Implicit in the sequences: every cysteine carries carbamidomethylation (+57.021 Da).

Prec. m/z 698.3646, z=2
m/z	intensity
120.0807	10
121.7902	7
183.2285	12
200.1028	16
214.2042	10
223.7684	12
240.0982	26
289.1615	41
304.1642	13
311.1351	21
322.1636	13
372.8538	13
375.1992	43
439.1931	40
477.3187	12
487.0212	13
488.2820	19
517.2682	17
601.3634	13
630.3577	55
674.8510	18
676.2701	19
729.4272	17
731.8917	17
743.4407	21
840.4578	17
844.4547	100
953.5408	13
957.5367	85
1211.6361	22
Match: [-17.0265]-QQAQLDQLLAER
Estimated confidence: almost certain, 99%
Elemental formula: C59H98N18O21
Share of listed intensity explained: 53%
Bond coverage: 9 of 11
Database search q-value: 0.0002
Protein match: Structural maintenance of chromosomes protein (LOC113492451, A0A7E5VBM4)
Protein positions: 450-461
Species: Trichoplusia ni
Peak labels: 844.45 = y_7, 957.54 = y_8, 375.20 = y_3, 439.19 = b_4, 240.10 = b_2, 311.14 = b_3, 488.28 = y_4, 729.43 = y_6, 200.10 = int(QA), 601.36 = y_5, 304.16 = y_2

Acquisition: Species in the dataset: Spodoptera frugiperda and Trichoplusia ni. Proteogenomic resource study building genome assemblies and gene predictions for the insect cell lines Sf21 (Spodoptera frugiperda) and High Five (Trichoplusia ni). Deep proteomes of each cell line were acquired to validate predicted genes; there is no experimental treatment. Sample conditions: strain: High Five; material: cells; extract: tryptic peptides, high pH reversed-phase prefractionated; method: MaxQuant Andromeda peak list, HCD FTMS. Proteolysis: trypsin. The software merged each recognised isotope cluster into one peak at charge 1.